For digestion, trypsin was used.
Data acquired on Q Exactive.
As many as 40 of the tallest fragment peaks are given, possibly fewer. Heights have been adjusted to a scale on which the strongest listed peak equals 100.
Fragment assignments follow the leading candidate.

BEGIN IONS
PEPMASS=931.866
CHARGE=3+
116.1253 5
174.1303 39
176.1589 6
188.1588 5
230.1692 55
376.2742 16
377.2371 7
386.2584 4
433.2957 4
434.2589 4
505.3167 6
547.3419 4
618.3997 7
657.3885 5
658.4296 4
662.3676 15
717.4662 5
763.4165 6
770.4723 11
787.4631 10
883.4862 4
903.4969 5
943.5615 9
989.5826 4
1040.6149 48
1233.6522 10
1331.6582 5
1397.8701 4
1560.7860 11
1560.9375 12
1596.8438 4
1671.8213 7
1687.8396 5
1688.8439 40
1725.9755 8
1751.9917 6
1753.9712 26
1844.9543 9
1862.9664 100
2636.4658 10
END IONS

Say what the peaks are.
376.2742 y1, 505.3167 y2, 618.3997 y3, 717.4662 y4, 943.5615 y6, 1040.6149 y7, 1397.8701 y8, 1560.9375 y9, 377.2371 b1, 434.2589 b2, 547.3419 b3, 662.3676 b4, 763.4165 b5, 989.5826 b7, 1233.6522 b9, 1753.9712 b11, 1725.9755 a11, 230.1692 whole tag

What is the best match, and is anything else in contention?
[+229.1629]-FGLDTILEDYK[+229.1629]PPEVLEK[+229.1629] (confidence 99%)